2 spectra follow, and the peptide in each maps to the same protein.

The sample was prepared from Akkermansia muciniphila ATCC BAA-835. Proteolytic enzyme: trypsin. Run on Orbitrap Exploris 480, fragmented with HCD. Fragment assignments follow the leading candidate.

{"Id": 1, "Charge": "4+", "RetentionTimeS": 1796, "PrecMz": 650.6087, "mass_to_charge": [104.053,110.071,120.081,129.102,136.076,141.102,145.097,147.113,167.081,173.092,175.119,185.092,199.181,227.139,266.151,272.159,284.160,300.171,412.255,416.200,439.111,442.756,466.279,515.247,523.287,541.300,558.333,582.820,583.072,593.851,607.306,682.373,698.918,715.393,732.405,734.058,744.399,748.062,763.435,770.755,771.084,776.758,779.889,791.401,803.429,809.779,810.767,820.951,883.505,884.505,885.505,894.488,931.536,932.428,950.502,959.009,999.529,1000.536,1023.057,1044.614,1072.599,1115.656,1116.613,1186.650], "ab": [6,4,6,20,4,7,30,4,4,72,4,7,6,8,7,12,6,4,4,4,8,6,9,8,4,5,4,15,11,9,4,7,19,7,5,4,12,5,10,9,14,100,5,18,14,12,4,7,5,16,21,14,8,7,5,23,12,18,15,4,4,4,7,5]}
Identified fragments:
147.11: y1 +K
732.41: y6
803.43: y7 +A
931.54: y8 +K
1044.61: y9 +L
1115.66: y10 +A
558.33: y10++
593.85: y11++ +A
698.92: y13++ +PL
466.28: y13+++
763.44: y14++ +E
820.95: y15++ +D
894.49: y16++ +F
959.01: y17++ +E
1023.06: y18++ +K
682.37: y18+++
1072.60: y19++ +V
715.39: y19+++
744.40: y20+++ +S
776.76: y21+++ +P
582.82: y21++++
809.78: y22+++ +V
173.09: b2 +TA
272.16: b3 +V
129.10: y1-H2O
950.50: y17-NH3++
145.10: a2
167.08: int. PS-H2O
185.09: int. PS
266.15: int. VPS-H2O
284.16: int. VPS
412.26: int. PSVK
541.30: int. PSVKE
120.08: immonium F
583.07: y21++++ isotope
Peptide call: TAVPSVKEFDEPLAALKANRDLSK (almost certain, 99%)

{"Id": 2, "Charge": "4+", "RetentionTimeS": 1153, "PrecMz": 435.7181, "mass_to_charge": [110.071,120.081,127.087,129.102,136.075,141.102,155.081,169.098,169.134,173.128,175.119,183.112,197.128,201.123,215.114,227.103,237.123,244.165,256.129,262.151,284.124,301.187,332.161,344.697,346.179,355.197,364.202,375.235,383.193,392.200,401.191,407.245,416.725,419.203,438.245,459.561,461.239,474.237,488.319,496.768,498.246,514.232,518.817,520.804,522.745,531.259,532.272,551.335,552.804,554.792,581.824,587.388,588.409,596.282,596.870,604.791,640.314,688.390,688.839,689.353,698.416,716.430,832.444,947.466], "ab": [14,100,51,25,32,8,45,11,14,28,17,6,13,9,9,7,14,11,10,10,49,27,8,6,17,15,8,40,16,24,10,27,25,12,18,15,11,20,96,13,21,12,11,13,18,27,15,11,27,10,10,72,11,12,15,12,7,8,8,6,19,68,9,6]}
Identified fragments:
244.17: y2 +PK
301.19: y3 +G
438.25: y4 +H
551.34: y5 +I
688.39: y6 +H
344.70: y6++
832.44: y8 +GS
416.73: y8++
947.47: y9 +D
474.24: y9++
531.26: y10++ +N
604.79: y11++ +F
640.31: y12++ +A
688.84: y13++ +P
459.56: y13+++
201.12: b2 +VT
461.24: b4 +YP
532.27: b5 +A
129.10: y1-H2O
522.75: y10-NH3++
596.28: y11-NH3++
183.11: b2-H2O
346.18: b3-H2O
173.13: a2
332.16: int. YPA
110.07: immonium H
120.08: immonium F
136.08: immonium Y
Peptide call: VTYPAFNDGSHIHGPK (almost certain, 99%)
Likely interfering peptide: GPEVILSR, charge 2, m/z 435.76; its peaks: b2 155.08, y1 175.12, y2 262.15, b3 284.12, y3 375.24, b4 383.19, y4 488.32, y5 587.39, y6 716.43

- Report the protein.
  Redoxin domain protein (Amuc_2173, B2UPV2).

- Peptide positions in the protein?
  VTYPAFNDGSHIHGPK (33-48), TAVPSVKEFDEPLAALKANRDLSK (247-270).

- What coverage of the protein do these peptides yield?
  In residues: 40 of 336, or 12%.